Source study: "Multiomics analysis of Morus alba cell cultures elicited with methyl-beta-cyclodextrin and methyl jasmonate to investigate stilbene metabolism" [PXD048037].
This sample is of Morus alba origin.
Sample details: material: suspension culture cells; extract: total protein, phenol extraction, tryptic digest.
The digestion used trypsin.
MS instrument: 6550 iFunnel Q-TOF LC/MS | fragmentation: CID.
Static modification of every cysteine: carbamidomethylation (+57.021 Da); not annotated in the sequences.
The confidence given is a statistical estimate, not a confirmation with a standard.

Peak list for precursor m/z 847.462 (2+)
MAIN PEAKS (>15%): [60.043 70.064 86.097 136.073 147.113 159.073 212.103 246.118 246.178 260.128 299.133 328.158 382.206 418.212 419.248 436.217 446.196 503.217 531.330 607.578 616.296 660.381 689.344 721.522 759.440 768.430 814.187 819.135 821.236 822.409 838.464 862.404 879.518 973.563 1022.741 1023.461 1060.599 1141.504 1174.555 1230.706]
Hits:
  SATGFGISTLVEWVVK (0.99)
Modified residues: none
Backbone bonds with an ion: 11 of 15
From protein: Leucine aminopeptidase 3 (L484_002874, W9RX96)
Order taken from the database: S1-A2, G4-F5, G6-I7, W13-V14
Peak assignments:
  147.11 y1
  246.18 y2
  531.33 y4
  660.38 y5
  759.44 y6
  973.56 y8
  1060.60 y9
  1230.71 y11
  768.43 y14^2
  159.07 b2
  260.13 b3
  822.41 b9
  299.13 b4-H2O
  446.20 b5-H2O
  503.22 b6-H2O
  838.46 parent-H2O^2
  86.10 Imm-L/I